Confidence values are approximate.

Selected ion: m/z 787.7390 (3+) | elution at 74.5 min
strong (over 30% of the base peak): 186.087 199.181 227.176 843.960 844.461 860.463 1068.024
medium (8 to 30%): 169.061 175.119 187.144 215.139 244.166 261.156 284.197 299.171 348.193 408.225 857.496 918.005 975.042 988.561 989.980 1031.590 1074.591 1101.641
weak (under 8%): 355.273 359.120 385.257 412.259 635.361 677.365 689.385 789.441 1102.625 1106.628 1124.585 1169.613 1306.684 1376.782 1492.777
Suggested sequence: IIGVDENEDFQLKGPANIFNK (prob. 0.50) / IIGVDENEDFQIKGPANIFNK (prob. 0.50)
Mass alone cannot separate the I and L versions.
Precursor neutral mass: 2360.195 Da
Ions assigned, taking the likeliest candidate:
- int(AN), 186.09
- a2, 199.18
- b2, 227.18
- y2, 261.16
- b3, 284.20
- int(ANI), 299.17
- int(DEN), 359.12
- y3, 408.23
- y8, 860.46
- y9, 988.56
- y17++, 989.98
- y19++, 1068.02
- y10, 1101.64
- y12, 1376.78

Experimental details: Sample from Mus musculus. Recorded for this sample: material: nuclear extract; extract: GFP-trap immunoprecipitate. The protease used was trypsin. Tandem mass spectra were obtained on Q Exactive HF-X by means of HCD fragmentation.